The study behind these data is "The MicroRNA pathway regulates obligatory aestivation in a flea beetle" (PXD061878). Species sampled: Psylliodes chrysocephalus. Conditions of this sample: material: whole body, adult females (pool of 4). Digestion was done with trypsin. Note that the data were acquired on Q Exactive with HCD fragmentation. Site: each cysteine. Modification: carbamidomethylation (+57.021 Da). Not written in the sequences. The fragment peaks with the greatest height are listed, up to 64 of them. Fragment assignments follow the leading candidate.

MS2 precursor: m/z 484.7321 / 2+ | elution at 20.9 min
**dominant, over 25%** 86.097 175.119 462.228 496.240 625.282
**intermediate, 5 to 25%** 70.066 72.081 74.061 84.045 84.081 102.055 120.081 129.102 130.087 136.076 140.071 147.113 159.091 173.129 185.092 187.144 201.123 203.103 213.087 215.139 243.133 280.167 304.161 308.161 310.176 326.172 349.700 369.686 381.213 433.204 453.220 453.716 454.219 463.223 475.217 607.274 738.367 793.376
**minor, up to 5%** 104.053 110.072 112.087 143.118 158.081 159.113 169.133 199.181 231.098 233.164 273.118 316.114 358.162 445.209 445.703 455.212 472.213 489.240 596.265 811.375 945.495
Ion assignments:
| m/z | ion |
|---|---|
| 147.113 | y1 +K |
| 310.176 | y2 +Y |
| 381.213 | y3 +A |
| 496.240 | y4 +D |
| 625.282 | y5 +E |
| 738.367 | y6 +L |
| 369.686 | y6++ |
| 231.098 | b2 +ET |
| 129.102 | y1-H2O |
| 130.087 | y1-NH3 |
| 607.274 | y5-H2O |
| 213.087 | b2-H2O |
| 326.172 | b3-H2O |
| 455.212 | b4-H2O |
| 102.055 | a1 |
| 203.103 | a2 |
| 187.144 | internal-TL-CO |
| 215.139 | internal-TL |
| 243.133 | internal-LE |
| 316.114 | internal-EDA |
| 358.162 | internal-LED |
| 74.061 | imm. T |
| 84.045 | imm. E-H2O |
| 84.081 | imm. K-NH3 |
| 86.097 | imm. L/I |
| 136.076 | imm. Y |
Shortlist:
1. ETLEDAYK (confidence 99%)
PTMs: none; Chemical formula: C42H65N9O17; Backbone bonds with an ion: 6 of 7; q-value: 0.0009; Protein's organism: Psylliodes chrysocephalus; Neutral mass: 967.450 Da; Order not shown by the fragments: E1-T2